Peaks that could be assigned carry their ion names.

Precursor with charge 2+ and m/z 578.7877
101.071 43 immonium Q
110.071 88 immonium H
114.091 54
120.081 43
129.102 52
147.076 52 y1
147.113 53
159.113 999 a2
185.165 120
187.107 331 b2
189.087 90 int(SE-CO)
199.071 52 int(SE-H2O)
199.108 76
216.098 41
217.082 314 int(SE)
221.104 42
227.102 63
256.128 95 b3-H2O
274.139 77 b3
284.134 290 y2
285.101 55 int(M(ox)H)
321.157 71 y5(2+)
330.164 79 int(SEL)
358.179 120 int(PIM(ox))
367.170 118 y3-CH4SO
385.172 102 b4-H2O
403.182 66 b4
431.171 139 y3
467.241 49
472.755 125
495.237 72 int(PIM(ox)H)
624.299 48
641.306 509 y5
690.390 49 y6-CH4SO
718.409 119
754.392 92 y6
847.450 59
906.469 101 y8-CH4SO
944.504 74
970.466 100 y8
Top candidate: SVSELPIM(ox)HQ, near certain
Molecular formula: C49H81N13O17S
Precursor error: +1.2 ppm
Explained intensity: 80%
Backbone bonds with an ion: 7 of 9
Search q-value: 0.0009
Cleavage: one end was not made by the enzyme
Order taken from the database: S1-V2, P6-I7

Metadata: Sampled organism(s): Drosophila melanogaster. The sample was digested using trypsin. MS/MS on Q Exactive, fragmentation by HCD.